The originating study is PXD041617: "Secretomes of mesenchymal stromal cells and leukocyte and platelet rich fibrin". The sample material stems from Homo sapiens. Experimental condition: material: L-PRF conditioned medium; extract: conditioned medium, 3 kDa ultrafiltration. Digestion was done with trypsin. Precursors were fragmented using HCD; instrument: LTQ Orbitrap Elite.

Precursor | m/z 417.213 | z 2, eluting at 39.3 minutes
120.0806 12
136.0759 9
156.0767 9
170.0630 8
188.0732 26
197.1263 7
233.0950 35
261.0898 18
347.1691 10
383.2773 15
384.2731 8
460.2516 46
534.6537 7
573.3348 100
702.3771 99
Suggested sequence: MELDRAV [fairly high]
Mods: none
Calculated mass: 832.4113 Da
Backbone bonds with an ion: 3 of 6
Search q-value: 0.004
Protein: Ficolin-2 (FCN2, Q15485)
Residues: 1-7
Organism: Homo sapiens
Termini: one end was not made by the enzyme
Order not shown by the fragments: D4-V7
Assignments:
573.3348,y5
702.3771,y6
460.2516,y4
233.0950,a2
261.0898,b2